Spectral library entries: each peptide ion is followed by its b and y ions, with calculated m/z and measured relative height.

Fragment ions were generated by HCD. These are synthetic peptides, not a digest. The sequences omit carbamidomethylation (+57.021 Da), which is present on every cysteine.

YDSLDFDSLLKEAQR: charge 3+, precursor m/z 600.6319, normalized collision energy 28
- m=761.3990 h=100 = y13²⁺
- m=661.3409 h=52 = y11²⁺
- m=818.9125 h=45 = y14²⁺
- m=279.0975 h=25 = b2
- m=717.8830 h=20 = y12²⁺
- m=603.8275 h=18 = y10²⁺
- m=366.1296 h=7 = b3
- m=631.3522 h=6 = y5
- m=472.7798 h=5 = y8²⁺
- m=503.2572 h=5 = y4
- m=744.4363 h=5 = y6
- m=530.2933 h=4 = y9²⁺
- m=374.2146 h=3 = y3
- m=944.5524 h=3 = y8
- m=1059.5793 h=3 = y9
- m=175.1190 h=2 = y1
- m=857.5203 h=1 = y7
- m=1206.6477 h=1 = y10
- m=1321.6747 h=1 = y11

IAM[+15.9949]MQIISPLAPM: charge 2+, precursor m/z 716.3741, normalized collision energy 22
- m=247.1111 h=100 = y2
- m=1185.6370 h=44 = b11
- m=817.4310 h=14 = b7
- m=528.2850 h=9 = y5
- m=704.3470 h=9 = b6
- m=318.1482 h=7 = y3
- m=615.3171 h=7 = y6
- m=1114.5999 h=6 = b10
- m=904.4631 h=5 = b8
- m=591.2629 h=3 = b5
- m=150.0583 h=2 = y1

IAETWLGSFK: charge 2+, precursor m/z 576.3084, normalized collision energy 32
- m=967.4883 h=100 = y8
- m=1038.5255 h=93 = y9
- m=185.1284 h=82 = b2
- m=838.4457 h=60 = y7
- m=438.2347 h=59 = y4
- m=551.3188 h=42 = y5
- m=737.3981 h=40 = y6
- m=314.1711 h=13 = b3
- m=381.2133 h=12 = y3
- m=294.1812 h=11 = y2
- m=147.1128 h=7 = y1
- m=415.2187 h=4 = b4
- m=601.2980 h=3 = b5
- m=369.2027 h=2 = y6²⁺
- m=484.2478 h=2 = y8²⁺
- m=419.7265 h=1 = y7²⁺

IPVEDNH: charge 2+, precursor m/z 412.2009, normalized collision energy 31
- m=355.6588 h=100 = y6²⁺
- m=613.2576 h=67 = y5
- m=514.1892 h=54 = y4
- m=156.0768 h=48 = y1
- m=270.1197 h=38 = y2
- m=710.3104 h=30 = y6
- m=385.1466 h=21 = y3
- m=211.1441 h=11 = b2